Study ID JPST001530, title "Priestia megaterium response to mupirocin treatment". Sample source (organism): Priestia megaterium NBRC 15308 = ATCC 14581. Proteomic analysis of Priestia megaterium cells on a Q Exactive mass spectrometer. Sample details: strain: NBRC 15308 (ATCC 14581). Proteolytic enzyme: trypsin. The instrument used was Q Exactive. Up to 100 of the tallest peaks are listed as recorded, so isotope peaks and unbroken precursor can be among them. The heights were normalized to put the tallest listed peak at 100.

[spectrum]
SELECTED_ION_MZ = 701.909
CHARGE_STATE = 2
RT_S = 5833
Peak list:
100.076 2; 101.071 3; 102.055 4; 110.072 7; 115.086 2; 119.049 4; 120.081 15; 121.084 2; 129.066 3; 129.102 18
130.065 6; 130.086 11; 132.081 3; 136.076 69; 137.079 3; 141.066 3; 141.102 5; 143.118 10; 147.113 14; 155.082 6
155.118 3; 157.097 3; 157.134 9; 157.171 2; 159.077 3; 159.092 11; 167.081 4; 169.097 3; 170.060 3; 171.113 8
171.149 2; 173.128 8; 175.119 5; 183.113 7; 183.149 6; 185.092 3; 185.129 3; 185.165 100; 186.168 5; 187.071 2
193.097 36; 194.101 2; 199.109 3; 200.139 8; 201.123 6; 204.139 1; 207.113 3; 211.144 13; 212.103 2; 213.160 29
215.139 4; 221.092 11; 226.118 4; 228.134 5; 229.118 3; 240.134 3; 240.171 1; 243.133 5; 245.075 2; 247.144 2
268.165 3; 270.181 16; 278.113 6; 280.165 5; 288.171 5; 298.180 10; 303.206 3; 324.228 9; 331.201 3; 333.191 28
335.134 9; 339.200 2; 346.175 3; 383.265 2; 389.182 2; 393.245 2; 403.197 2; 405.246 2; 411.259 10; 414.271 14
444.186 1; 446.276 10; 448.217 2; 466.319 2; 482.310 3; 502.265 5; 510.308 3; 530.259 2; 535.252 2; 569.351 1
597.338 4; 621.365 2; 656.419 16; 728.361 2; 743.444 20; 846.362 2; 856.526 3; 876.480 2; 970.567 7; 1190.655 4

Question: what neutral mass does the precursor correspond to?
1401.803 Da [(m/z − 1.00728) × 2].

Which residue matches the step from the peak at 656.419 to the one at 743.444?
Delta = 87.025; match: serine (S) (residue mass 87.032).

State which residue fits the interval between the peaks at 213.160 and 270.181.
A residue mass of 57.021, that of glycine (G), matches the observed gap of 57.021.

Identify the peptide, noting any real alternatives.
LVGYNISPLLWK
Confidence: 99%

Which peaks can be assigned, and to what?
{"129.102": "y1-H2O", "130.086": "y1-NH3", "136.076": "imm(Y)", "137.079": "imm(Y)+i", "147.113": "y1", "157.097": "internal VG", "159.092": "imm(W)", "167.081": "internal SP-H2O", "173.128": "internal IS-CO", "183.113": "internal IS-H2O", "183.149": "internal PL-CO", "185.092": "internal SP", "185.165": "a2", "186.168": "a2+i", "193.097": "internal GY-CO", "194.101": "internal GY-CO+i", "200.139": "internal NI-CO", "201.123": "internal IS", "211.144": "internal PL", "213.160": "b2", "221.092": "internal GY", "228.134": "internal NI", "270.181": "b3", "278.113": "internal YN", "324.228": "internal PLL", "333.191": "y2", "335.134": "internal GYN", "411.259": "internal ISPL", "446.276": "y3", "448.217": "internal GYNI", "510.308": "internal PLLW", "530.259": "b5-NH3", "656.419": "y5", "743.444": "y6", "856.526": "y7", "970.567": "y8", "1190.655": "y10"}